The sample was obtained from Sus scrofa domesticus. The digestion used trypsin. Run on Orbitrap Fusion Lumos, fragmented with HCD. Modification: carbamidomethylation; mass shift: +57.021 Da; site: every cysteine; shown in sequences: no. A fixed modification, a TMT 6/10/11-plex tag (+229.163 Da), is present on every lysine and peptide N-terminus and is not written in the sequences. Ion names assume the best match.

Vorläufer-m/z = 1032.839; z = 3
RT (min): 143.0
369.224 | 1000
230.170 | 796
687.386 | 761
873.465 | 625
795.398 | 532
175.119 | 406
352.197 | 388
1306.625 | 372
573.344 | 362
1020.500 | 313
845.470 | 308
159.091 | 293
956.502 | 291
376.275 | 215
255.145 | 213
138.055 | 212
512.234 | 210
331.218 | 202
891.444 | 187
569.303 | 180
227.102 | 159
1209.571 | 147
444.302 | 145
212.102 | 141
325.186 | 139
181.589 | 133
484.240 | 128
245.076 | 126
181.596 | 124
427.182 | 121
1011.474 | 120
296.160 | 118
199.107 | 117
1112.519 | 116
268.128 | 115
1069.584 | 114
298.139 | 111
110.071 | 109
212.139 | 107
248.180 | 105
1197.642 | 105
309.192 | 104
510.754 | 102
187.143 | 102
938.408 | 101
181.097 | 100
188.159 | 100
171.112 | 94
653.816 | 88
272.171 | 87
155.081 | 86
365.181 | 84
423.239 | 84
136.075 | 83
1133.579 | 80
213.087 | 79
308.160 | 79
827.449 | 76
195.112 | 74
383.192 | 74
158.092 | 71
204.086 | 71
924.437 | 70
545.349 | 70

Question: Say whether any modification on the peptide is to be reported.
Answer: Yes. The peptide carries the following: oxidation on M6.

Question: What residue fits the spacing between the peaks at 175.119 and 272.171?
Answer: The observed gap, 97.052, agrees with the residue mass of proline (P), 97.053.

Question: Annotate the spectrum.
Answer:
- 175.119: y(1)
- 272.171: y(2)
- 369.224: y(3)
- 569.303: y(5)
- 795.398: y(7)
- 924.437: y(8)
- 1011.474: y(9)
- 1112.519: y(10)
- 1209.571: y(11)
- 1306.625: y(12)
- 653.816: y(12)++
- 331.218: b(1)
- 444.302: b(2)
- 573.344: b(3)
- 687.386: b(4)
- 873.465: b(5)
- 1020.500: b(6)
- 1133.579: b(7)
- 158.092: y(1)-NH3
- 255.145: y(2)-NH3
- 352.197: y(3)-NH3
- 956.502: b(6)-CH4SO
- 1069.584: b(7)-CH4SO
- 1197.642: b(8)-CH4SO
- 545.349: a(3)
- 845.470: a(5)
- 171.112: internal PT-CO
- 181.097: internal PT-H2O
- 195.112: internal PP
- 199.107: internal PT
- 227.102: internal EP
- 245.076: internal DE
- 296.160: internal PPT
- 298.139: internal EAP
- 383.192: internal PPTS
- 427.182: internal EPEA
- 512.234: internal PPTSE
- 159.091: Imm-W
- 230.170: intact tag

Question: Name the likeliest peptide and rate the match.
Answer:
#1 TLENWM[Oxidation]LQTLDEAPPTSEPEAEPPR (prob. 99%)

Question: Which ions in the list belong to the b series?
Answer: b1, b2, b3, b4, b5, b6 and b7.